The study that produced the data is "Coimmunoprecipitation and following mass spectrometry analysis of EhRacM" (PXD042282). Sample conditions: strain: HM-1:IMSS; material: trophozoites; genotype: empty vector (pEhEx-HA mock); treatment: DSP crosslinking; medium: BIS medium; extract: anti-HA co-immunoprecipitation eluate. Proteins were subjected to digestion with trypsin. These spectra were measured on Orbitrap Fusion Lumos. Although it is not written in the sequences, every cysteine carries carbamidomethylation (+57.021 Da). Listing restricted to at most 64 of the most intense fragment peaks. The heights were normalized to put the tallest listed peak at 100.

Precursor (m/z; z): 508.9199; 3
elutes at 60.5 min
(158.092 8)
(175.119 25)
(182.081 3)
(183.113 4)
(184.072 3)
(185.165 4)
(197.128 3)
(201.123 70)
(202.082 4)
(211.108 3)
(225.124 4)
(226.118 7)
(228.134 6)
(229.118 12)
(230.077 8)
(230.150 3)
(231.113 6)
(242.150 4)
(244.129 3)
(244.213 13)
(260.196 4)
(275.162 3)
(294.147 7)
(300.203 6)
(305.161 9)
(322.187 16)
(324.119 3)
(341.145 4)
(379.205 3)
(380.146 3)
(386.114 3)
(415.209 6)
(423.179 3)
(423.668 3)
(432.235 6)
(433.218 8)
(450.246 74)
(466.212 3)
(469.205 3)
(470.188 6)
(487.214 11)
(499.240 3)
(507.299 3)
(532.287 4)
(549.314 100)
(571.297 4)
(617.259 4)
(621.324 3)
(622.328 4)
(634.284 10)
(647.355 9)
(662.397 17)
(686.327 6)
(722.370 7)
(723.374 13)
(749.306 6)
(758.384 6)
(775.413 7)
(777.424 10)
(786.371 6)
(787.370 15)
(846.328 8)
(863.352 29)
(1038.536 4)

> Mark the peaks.
mz,ion
549.314,y4
450.246,y3
201.123,internal DL-CO
863.352,b7
175.119,y1
662.397,y5
322.187,y2
229.118,internal DL
487.214,b4
634.284,b5
777.424,y6
305.161,y2-NH3
158.092,y1-NH3
846.328,b7-NH3
433.218,y3-NH3
230.077,b2
470.188,b4-NH3
228.134,internal VQ
432.235,y3-H2O
617.259,b5-NH3
341.145,b3-NH3
532.287,y4-NH3
1038.536,y8
202.082,a2
423.179,b7-H2O²⁺
423.668,b7-NH3²⁺
469.205,b4-H2O
244.129,internal DK
275.162,y4²⁺

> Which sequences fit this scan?
1. NDKEFNDLVQFR | 0.99